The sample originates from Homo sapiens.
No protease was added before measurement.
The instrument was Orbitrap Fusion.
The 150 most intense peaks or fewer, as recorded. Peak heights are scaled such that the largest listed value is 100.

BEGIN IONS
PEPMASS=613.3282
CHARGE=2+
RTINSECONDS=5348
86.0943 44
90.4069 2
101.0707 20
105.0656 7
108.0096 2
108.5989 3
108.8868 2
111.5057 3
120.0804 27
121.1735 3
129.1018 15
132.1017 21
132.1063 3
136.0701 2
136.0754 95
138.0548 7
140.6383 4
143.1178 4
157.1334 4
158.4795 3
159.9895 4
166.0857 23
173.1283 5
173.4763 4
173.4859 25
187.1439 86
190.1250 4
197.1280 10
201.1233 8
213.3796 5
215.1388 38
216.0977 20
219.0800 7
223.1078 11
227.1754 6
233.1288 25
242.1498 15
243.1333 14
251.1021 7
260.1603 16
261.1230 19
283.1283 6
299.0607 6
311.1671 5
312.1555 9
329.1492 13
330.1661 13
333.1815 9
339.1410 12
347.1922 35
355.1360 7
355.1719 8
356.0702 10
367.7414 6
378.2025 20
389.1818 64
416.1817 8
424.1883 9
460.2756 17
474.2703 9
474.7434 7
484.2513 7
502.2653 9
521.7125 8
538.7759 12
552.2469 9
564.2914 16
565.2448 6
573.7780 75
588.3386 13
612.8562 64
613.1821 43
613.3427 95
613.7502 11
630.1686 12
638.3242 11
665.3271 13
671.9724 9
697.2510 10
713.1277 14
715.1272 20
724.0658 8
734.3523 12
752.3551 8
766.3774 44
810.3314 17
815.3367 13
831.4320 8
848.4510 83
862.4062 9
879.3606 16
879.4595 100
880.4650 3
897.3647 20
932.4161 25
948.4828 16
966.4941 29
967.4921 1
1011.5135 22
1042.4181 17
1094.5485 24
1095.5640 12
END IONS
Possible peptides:
1. TLYPYQISQL | 99%
PTMs: none | Mass error: +2.3 ppm | From protein: Kinesin-like protein KIF26B (KIF26B, Q2KJY2) | Location: 328-337 | Species: Homo sapiens | Residues whose order the peaks leave open: T1-L2, P4-Y5
Annotated peaks: Imm-L/I 86.0943, Imm-Q 101.0707, y1 132.1017, Imm-Y 136.0754, internal-IS-CO 173.1283, a2 187.1439, b2-H2O 197.1280, internal-IS 201.1233, b2 215.1388, internal-SQ 216.0977, internal-YP-CO 233.1288, y2-H2O 242.1498, y2-NH3 243.1333, y2 260.1603, internal-YP 261.1230, y3-NH3 330.1661, y3 347.1922, b3 378.2025, internal-PYQ 389.1818, internal-YPY 424.1883, y4 460.2756, internal-PYQI 502.2653, internal-YPYQ 552.2469, y5 588.3386, b5 638.3242, b6 766.3774, y7-NH3 831.4320, y7 848.4510, b7 879.4595, b7 isotope 880.4650, b8-H2O 948.4828, b8 966.4941, b8 isotope 967.4921, y8 1011.5135, b9 1094.5485